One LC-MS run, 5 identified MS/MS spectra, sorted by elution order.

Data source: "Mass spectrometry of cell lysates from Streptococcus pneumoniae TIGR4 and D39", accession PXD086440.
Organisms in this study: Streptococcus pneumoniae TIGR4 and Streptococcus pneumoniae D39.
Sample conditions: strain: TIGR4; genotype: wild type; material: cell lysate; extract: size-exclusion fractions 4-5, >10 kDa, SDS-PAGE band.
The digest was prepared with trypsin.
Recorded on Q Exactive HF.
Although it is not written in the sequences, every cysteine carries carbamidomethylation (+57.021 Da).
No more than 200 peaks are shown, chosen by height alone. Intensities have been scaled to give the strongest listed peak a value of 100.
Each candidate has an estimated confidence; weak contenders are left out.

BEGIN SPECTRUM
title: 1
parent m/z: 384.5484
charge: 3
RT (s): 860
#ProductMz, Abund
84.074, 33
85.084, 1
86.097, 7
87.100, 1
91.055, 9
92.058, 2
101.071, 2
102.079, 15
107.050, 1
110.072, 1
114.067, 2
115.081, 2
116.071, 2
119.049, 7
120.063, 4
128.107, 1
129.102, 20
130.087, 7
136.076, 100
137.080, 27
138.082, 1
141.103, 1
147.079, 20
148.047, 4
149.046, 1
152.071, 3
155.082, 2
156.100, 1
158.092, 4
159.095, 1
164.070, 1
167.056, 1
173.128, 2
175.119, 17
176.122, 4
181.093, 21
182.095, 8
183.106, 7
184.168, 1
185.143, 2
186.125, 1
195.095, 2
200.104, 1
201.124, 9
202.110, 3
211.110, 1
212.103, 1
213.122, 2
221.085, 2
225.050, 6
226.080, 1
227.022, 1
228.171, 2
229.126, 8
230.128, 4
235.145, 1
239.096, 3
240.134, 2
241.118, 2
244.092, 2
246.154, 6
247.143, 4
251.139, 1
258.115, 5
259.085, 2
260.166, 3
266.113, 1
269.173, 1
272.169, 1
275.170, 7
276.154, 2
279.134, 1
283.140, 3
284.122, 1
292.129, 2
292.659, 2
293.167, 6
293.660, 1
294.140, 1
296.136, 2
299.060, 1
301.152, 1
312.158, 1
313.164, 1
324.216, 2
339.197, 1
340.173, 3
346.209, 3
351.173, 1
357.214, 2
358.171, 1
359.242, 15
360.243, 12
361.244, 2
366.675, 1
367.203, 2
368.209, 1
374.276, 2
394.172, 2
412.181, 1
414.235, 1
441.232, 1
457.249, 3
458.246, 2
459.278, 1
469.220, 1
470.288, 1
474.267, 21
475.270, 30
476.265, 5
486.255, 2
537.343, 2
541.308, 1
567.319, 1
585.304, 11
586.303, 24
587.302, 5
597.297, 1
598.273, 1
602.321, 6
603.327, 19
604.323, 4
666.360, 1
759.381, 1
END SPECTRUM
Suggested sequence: KEVEEYVKK
Chance of being right: 95%
Taxon: Streptococcus pneumoniae
Assigned peaks: 129.102 = y1-H2O; 130.087 = y1-NH3; 136.076 = immonium Y; 137.080 = immonium Y M+1; 138.082 = immonium Y M+2; 240.134 = b2-H2O; 241.118 = b2-NH3; 269.173 = y4^2+; 339.197 = b3-H2O; 357.214 = b3; 374.276 = y3; 486.255 = b4; 537.343 = y4; 597.297 = b5-H2O; 598.273 = b5-NH3

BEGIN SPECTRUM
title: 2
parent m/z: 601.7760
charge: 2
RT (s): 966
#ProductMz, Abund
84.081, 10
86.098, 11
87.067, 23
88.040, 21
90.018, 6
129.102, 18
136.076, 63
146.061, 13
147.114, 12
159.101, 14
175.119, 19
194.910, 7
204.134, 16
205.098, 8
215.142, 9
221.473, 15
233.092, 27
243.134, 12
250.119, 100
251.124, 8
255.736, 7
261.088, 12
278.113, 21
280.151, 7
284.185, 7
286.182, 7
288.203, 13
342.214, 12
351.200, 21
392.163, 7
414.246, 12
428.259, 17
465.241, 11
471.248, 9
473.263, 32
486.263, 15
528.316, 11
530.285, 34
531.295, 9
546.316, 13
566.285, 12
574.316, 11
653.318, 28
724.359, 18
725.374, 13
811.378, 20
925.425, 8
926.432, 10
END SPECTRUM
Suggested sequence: NYNSASTNFGK
Chance of being right: 99%
Taxon: Streptococcus pneumoniae
Assigned peaks: 84.081 = immonium K-NH3; 129.102 = y1-H2O; 136.076 = immonium Y; 147.114 = y1; 204.134 = y2; 250.119 = a2; 251.124 = a2 M+1; 261.088 = b2-NH3; 278.113 = b2; 351.200 = y3; 392.163 = b3; 465.241 = y4; 566.285 = y5; 653.318 = y6; 724.359 = y7; 811.378 = y8; 925.425 = y9

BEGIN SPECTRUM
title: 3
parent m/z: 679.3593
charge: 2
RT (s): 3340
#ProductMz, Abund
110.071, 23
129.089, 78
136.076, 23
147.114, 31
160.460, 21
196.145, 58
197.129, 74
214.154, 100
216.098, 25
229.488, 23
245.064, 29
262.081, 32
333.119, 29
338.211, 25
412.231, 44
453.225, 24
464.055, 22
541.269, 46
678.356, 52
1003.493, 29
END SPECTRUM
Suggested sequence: QILDAYIEHQK
Chance of being right: 90%
Taxon: Streptococcus pneumoniae
Assigned peaks: 110.071 = immonium H; 136.076 = immonium Y; 147.114 = y1; 214.154 = a2; 338.211 = b3-NH3; 412.231 = y3; 541.269 = y4; 1003.493 = y8

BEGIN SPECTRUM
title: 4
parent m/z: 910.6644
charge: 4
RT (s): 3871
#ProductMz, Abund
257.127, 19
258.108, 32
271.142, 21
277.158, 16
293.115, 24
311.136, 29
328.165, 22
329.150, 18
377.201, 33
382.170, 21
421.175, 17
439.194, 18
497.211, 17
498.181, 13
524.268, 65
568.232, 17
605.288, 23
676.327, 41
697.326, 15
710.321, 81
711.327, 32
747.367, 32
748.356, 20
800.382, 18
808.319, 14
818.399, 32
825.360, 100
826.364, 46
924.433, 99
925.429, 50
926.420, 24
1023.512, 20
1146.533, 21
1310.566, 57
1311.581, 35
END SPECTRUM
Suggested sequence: LYEQAAAAQQAQEGAEGAQATGNAGDDVVDGEFTEK
Chance of being right: 90%
Taxon: Streptococcus pneumoniae
Assigned peaks: 258.108 = internal EQ; 277.158 = b2; 377.201 = y3; 524.268 = y4; 605.288 = b5; 676.327 = b6; 710.321 = y6; 711.327 = y6 M+1; 747.367 = b7; 800.382 = b8-H2O; 808.319 = y7-NH3; 818.399 = b8; 825.360 = y7; 826.364 = y7 M+1; 924.433 = y8; 925.429 = y8 M+1; 1023.512 = y9; 1310.566 = y12; 1311.581 = y12 M+1

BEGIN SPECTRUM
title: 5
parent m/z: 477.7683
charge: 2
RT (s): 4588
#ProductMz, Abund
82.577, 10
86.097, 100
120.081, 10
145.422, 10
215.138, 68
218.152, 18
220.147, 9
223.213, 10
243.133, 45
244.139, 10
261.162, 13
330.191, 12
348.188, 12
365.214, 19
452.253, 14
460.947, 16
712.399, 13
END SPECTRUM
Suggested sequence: LELFSFAK
Chance of being right: 99%
Taxon: Streptococcus pneumoniae
Assigned peaks: 86.097 = immonium L/I; 120.081 = immonium F; 215.138 = a2; 218.152 = y2; 243.133 = b2; 244.139 = b2 M+1; 348.188 = y3-NH3; 365.214 = y3; 452.253 = y4; 712.399 = y6